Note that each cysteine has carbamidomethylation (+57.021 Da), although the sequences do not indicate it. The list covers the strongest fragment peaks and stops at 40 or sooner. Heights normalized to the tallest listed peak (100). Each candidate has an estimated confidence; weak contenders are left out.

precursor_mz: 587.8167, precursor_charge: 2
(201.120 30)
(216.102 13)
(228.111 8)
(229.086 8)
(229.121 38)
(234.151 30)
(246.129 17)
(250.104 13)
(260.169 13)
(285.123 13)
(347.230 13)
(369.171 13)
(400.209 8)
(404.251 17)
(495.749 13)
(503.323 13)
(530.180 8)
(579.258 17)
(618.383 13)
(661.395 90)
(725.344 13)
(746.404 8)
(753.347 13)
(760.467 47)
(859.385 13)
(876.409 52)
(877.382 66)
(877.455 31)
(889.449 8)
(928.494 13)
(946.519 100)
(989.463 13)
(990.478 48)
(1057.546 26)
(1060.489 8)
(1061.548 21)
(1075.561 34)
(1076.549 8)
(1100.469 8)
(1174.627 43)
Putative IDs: {"VEGEVGTVGISK": "firm"}
Modified residues: none | Chemical formula: C50H87N13O19 | Bonds covered: 7 of 11 | Residues the ladder does not order: G3-E4, G6-T7, I10-K12
Peak annotations: y10+ 946.519; y7+ 661.395; y8+ 760.467; b2+ 229.121; y11+ 1075.561; a2+ 201.120; y11-H2O+ 1057.546; y4+ 404.251; y3+ 347.230; y5+ 503.323; y10-H2O+ 928.494

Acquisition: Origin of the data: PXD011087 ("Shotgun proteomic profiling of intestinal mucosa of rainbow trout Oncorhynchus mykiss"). The biological material was derived from Oncorhynchus mykiss. Sample details: material: posterior intestinal mucosa; treatment: Yersinia ruckeri biotype 1 (CSF007-82) bath exposure; time: 3 days post exposure; extract: FASP tryptic digest. Protease for the digest: trypsin. Spectrometer: TripleTOF 5600.